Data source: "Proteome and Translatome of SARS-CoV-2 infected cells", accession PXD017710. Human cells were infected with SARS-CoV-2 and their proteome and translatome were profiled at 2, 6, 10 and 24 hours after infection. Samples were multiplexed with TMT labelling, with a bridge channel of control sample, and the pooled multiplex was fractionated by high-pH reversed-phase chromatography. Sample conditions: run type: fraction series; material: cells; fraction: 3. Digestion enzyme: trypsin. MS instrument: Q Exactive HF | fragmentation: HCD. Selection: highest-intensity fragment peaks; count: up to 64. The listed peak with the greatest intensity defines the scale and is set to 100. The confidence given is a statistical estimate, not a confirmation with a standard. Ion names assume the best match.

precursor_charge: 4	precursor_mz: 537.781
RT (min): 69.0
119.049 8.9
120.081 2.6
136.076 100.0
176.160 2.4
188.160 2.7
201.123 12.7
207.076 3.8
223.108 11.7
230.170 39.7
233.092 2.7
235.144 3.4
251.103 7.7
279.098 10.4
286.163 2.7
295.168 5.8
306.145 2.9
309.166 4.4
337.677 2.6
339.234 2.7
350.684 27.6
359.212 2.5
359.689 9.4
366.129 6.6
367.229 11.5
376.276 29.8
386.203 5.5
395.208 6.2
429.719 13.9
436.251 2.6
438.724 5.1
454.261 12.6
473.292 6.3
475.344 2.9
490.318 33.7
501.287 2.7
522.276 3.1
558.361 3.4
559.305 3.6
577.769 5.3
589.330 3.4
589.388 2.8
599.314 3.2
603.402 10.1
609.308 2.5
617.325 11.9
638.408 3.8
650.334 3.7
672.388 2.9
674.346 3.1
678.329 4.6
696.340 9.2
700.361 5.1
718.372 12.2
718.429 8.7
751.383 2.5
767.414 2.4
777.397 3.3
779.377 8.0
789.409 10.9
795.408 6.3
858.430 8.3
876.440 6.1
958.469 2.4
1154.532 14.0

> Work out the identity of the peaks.
136.076 is Y immonium, 223.108 is int SY-CO, 230.170 is intact tag, 233.092 is int SY-H2O, 251.103 is int SY, 279.098 is int YD, 309.166 is b3++, 339.234 is a1, 350.684 is b4-H2O++, 359.689 is b4++, 366.129 is int SYD, 367.229 is b1, 376.276 is y1, 386.203 is b5-H2O++, 395.208 is b5++, 429.719 is b6-H2O++, 436.251 is b2-H2O, 438.724 is b6++, 454.261 is b2, 473.292 is y2-NH3, 490.318 is y2, 577.769 is b8++, 589.330 is a3, 599.314 is b3-H2O, 603.402 is y3, 617.325 is b3, 700.361 is b4-H2O, 718.372 is b4, 718.429 is y4, 789.409 is b5, 858.430 is b6-H2O, 876.440 is b6, 1154.532 is b8

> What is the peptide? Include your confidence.
[TMT6plex]-HSYTASYDIYDLNK[TMT6plex]
Estimated probability: 0.99

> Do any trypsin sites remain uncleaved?
There are none.

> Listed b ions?
b1, b2, b3, b4, b5, b6 and b8.

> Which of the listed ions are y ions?
y1, y2, y3 and y4.